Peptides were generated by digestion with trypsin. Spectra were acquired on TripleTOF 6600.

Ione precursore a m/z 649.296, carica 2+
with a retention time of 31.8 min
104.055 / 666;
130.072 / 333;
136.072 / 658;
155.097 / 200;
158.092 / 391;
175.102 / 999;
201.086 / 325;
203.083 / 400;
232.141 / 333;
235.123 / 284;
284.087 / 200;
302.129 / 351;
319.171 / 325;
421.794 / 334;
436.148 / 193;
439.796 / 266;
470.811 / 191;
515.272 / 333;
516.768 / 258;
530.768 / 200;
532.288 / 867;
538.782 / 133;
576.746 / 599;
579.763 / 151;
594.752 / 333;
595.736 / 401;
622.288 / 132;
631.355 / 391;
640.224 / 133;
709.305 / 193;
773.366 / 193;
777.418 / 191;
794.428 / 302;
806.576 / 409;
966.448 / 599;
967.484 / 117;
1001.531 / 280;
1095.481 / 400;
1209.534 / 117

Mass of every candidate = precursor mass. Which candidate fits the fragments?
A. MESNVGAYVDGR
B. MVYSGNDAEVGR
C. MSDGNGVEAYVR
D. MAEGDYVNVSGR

It's D: MAEGDYVNVSGR.

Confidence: confident, 99%
Fragment annotation:
- y2, 232.141
- y3, 319.171
- y5, 532.288
- y6, 631.355
- y7, 794.428
- y9, 966.448
- b2, 203.083
- y1-NH3, 158.092
- immonium M, 104.055